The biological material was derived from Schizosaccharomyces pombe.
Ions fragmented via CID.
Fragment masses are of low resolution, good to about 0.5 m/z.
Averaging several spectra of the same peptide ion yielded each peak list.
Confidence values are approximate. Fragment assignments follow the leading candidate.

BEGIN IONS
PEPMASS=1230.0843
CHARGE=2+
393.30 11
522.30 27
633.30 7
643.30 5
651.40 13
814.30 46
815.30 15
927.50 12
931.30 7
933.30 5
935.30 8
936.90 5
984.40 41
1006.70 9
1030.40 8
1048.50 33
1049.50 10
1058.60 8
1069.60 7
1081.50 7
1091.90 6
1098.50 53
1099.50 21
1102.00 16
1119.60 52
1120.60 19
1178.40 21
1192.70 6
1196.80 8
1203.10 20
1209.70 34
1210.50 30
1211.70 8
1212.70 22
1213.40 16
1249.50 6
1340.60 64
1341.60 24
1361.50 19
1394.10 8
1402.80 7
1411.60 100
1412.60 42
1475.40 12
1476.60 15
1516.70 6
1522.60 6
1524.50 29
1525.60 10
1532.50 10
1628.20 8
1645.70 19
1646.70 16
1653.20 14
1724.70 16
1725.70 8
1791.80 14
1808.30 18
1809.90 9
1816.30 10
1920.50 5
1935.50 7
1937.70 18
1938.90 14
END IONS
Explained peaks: 393.30 (y3+ +AFR) | 522.30 (y4+ +E) | 651.40 (y5+ +E) | 814.30 (y6+ +Y) | 927.50 (y7+ +L) | 984.40 (y8+ +G) | 1098.50 (y9+ +N) | 1340.60 (y11+ +IE) | 1411.60 (y12+ +A) | 1524.50 (y13+ +I) | 1724.70 (y15+ +AE) | 935.30 (b8+) | 1048.50 (b9+ +I) | 1119.60 (b10+ +A) | 1361.50 (b12+ +IE) | 1475.40 (b13+ +N) | 1532.50 (b14+ +G) | 1645.70 (b15+ +L) | 1937.70 (b17+ +YE) | 633.30 (y5-H2O+) | 1081.50 (y9-NH3+) | 1030.40 (b9-H2O+) | 1791.80 (b16-NH3+) | 815.30 (y6+ M+1) | 1049.50 (b9+ M+1) | 1099.50 (y9+ M+1) | 1120.60 (b10+ M+1) | 1341.60 (y11+ M+1) | 1412.60 (y12+ M+1) | 1525.60 (y13+ M+1) | 1646.70 (b15+ M+1) | 1725.70 (y15+ M+1)
Leading candidate: YDVDEIAEIAIENGLYEEAFR [99%]
Chemical formula: C110H163N25O39 | Theoretical neutral mass: 2458.1540 Da | Protein: Probable clathrin heavy chain (chc1, Q10161) | Order taken from the database: Y1-I6, A7-E8, I11-E12, A19-R21